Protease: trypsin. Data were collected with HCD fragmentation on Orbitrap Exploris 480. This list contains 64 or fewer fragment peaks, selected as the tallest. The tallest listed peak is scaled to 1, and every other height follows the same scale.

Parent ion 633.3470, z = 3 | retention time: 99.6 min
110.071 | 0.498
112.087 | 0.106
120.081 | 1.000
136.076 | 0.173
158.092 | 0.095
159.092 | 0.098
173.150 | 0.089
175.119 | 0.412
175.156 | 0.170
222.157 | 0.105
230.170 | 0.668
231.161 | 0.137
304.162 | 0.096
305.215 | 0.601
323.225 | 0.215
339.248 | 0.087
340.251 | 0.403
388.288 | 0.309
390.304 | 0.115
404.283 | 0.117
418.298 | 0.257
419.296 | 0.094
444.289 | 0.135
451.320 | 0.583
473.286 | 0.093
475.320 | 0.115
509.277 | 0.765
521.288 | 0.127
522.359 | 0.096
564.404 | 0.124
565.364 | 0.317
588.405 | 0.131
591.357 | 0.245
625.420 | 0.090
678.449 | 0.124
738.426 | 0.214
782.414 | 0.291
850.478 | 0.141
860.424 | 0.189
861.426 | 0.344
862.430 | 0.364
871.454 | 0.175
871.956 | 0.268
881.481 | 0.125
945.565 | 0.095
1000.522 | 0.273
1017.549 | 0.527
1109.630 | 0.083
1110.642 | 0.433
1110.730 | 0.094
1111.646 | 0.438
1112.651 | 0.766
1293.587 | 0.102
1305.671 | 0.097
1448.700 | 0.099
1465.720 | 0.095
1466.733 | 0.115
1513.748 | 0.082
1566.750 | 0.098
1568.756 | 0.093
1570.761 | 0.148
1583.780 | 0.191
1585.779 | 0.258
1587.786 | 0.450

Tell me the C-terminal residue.
Lysine, i.e. K.

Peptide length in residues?
A total of 10 residues.

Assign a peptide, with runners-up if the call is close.
(tmtpro)-RFFFDVGC(cam)NK(tmtpro) (99%)

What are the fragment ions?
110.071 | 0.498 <unknown>
112.087 | 0.106 <imm. R-NH3>
120.081 | 1.000 <imm. F>
136.076 | 0.173 <unknown>
158.092 | 0.095 <unknown>
159.092 | 0.098 <unknown>
173.150 | 0.089 <unknown>
175.119 | 0.412 <unknown>
175.156 | 0.170 <unknown>
222.157 | 0.105 <unknown>
230.170 | 0.668 <unknown>
231.161 | 0.137 <b1^2>
304.162 | 0.096 <unknown>
305.215 | 0.601 <whole tag>
323.225 | 0.215 <unknown>
339.248 | 0.087 <unknown>
340.251 | 0.403 <unknown>
388.288 | 0.309 <unknown>
390.304 | 0.115 <unknown>
404.283 | 0.117 <unknown>
418.298 | 0.257 <unknown>
419.296 | 0.094 <unknown>
444.289 | 0.135 <unknown>
451.320 | 0.583 <y1>
473.286 | 0.093 <unknown>
475.320 | 0.115 <unknown>
509.277 | 0.765 <b5^2>
521.288 | 0.127 <unknown>
522.359 | 0.096 <unknown>
564.404 | 0.124 <unknown>
565.364 | 0.317 <y2>
588.405 | 0.131 <unknown>
591.357 | 0.245 <b2-NH3>
625.420 | 0.090 <unknown>
678.449 | 0.124 <unknown>
738.426 | 0.214 <b3-NH3>
782.414 | 0.291 <y4>
850.478 | 0.141 <unknown>
860.424 | 0.189 <unknown>
861.426 | 0.344 <unknown>
862.430 | 0.364 <unknown>
871.454 | 0.175 <unknown>
871.956 | 0.268 <unknown>
881.481 | 0.125 <y5>
945.565 | 0.095 <unknown>
1000.522 | 0.273 <b5-NH3>
1017.549 | 0.527 <b5>
1109.630 | 0.083 <unknown>
1110.642 | 0.433 <unknown>
1110.730 | 0.094 <unknown>
1111.646 | 0.438 <unknown>
1112.651 | 0.766 <unknown>
1293.587 | 0.102 <unknown>
1305.671 | 0.097 <unknown>
1448.700 | 0.099 <unknown>
1465.720 | 0.095 <unknown>
1466.733 | 0.115 <unknown>
1513.748 | 0.082 <unknown>
1566.750 | 0.098 <unknown>
1568.756 | 0.093 <unknown>
1570.761 | 0.148 <unknown>
1583.780 | 0.191 <unknown>
1585.779 | 0.258 <unknown>
1587.786 | 0.450 <unknown>

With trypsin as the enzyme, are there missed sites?
1, after R1.

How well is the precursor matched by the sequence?
Referenced to the computed m/z of 633.3461, the error is +1.4 ppm.

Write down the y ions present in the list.
y1, y2, y4 and y5.